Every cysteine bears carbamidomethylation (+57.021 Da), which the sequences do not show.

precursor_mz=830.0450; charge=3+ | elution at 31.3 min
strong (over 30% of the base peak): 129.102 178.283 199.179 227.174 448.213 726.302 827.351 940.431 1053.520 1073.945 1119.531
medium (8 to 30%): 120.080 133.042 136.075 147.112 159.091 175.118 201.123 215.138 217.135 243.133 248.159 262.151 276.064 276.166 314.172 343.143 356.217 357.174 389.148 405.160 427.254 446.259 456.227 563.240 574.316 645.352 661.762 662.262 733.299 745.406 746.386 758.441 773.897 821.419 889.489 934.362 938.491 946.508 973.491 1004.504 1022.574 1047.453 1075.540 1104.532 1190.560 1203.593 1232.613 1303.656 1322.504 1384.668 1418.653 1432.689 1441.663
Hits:
1. MICQEANSLCDLILTYDGESR | almost certain, 99%
Calculated mass: 2487.1080 Da; Precursor mass error: +2.1 ppm; Matched intensity: 38%; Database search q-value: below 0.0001; Observed mass: 2487.113 Da
Peak identities: immonium C(cam) 133.042 | immonium Y 136.075 | y1+ 175.118 | a2+ 217.135 | y2+ 262.151 | LCD internal 389.148 | b3+ 405.160 | y4+ 448.213 | y5+ 563.240 | b5+ 662.262 | y6+ 726.302 | b6+ 733.299 | y7+ 827.351 | b8+ 934.362 | y8+ 940.431 | b9+ 1047.453 | y9+ 1053.520 | b11+ 1322.504 | y12+ 1441.663

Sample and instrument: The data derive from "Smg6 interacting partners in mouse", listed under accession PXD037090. Sample from Mus musculus. Adult mouse testis lysate in nondenaturing buffer; IP with anti-SMG6, anti-SMG7 or rabbit IgG on Dynabeads Protein G; washed; nanoLC (C18, 30 min gradient) Orbitrap MS with HCD data-dependent acquisition. Experimental condition: material: chromatoid body from testis; genotype: Smg6 germ-cell conditional knockout (Ngn3-Cre); extract: DDX4 immunoprecipitation (chromatoid body isolation). Enzyme: trypsin. The spectra come from LTQ Orbitrap Elite, and fragmentation was by HCD.